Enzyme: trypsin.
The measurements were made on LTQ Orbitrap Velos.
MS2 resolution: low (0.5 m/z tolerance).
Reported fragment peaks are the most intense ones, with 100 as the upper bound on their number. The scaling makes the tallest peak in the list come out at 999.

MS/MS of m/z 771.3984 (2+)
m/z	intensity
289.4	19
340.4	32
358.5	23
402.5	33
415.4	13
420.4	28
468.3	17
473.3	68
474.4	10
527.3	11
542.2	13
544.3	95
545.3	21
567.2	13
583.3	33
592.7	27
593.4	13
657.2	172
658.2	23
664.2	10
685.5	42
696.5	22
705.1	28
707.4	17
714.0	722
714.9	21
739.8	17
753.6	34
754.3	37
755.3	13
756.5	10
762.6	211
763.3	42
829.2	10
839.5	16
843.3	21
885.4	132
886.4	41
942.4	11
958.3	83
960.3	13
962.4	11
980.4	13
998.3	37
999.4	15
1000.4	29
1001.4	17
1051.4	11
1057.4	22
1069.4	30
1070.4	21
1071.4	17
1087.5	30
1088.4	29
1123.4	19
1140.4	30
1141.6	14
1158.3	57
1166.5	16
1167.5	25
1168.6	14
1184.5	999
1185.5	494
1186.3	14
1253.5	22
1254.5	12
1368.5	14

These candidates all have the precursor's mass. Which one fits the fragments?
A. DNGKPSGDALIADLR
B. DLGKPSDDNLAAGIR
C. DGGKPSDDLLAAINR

Choice C, DGGKPSDDLLAAINR. The b and y ions that match come to 6 for A, 6 for B and 18 for C.

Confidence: 99%
Assignments: 473.3 [y4] | 474.4 [y4 M+1] | 544.3 [y5] | 545.3 [y5 M+1] | 592.7 [y11++] | 657.2 [b7 or y6] | 685.5 [y13++] | 714.0 [y14++] | 754.3 [b8-H2O] | 762.6 [prec-H2O++] | 885.4 [y8 or b9] | 998.3 [b10] | 999.4 [b10 M+1] | 1000.4 [y9] | 1001.4 [y9 M+1] | 1087.5 [y10] | 1140.4 [b12] | 1141.6 [b12 M+1] | 1167.5 [y11-NH3] | 1168.6 [y11-NH3 M+1] | 1184.5 [y11] | 1185.5 [y11 M+1] | 1253.5 [b13] | 1254.5 [b13 M+1]